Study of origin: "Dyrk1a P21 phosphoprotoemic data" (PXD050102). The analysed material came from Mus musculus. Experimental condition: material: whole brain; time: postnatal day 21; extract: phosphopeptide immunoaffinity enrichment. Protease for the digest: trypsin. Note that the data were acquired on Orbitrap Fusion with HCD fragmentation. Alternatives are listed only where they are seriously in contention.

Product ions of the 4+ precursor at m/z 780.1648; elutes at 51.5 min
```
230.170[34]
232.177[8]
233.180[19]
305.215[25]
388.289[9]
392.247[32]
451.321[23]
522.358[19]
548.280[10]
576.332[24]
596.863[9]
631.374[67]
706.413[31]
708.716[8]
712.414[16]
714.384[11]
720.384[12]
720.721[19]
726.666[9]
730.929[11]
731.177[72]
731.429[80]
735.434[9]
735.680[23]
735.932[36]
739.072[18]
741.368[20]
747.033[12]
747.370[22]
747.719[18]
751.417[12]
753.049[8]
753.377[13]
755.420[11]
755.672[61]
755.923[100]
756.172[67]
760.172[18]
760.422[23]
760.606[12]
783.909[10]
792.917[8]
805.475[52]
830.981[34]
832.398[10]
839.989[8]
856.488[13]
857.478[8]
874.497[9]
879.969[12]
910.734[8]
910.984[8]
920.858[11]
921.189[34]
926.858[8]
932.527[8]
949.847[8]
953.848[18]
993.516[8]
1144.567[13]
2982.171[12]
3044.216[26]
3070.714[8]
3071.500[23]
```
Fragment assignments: 451.321 y1 | 522.358 y2 | 805.475 y5 | 879.969 y11 2+ | 392.247 b1 | 760.422 b5 | 596.863 b6 2+ | 874.497 y6-H3PO4 | 830.981 y11-H3PO4 2+ | 631.374 b7-H3PO4 2+ | 755.672 p-H3PO4 4+ | 305.215 cleaved tag | 755.923 p-H3PO4 4+ isotope | 756.172 p-H3PO4 4+ 2nd isotope
Leading candidate: (+304.21)-SPAEAK(+304.21)S(+79.97)PGEAK(+304.21)S(+79.97)PGEAK(+304.21)
Est. probability: 90%
Mods: a TMTpro tag on the N-terminus, a TMTpro tag on K6, phosphorylation on S7, a TMTpro tag on K12, phosphorylation on S13 and a TMTpro tag on K18; Monoisotopic mass: 3116.6302 Da; Error: -0.0 ppm; Explained intensity: 38%; Bond coverage: 7 of 17; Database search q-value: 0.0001; Neutral mass: 3116.630 Da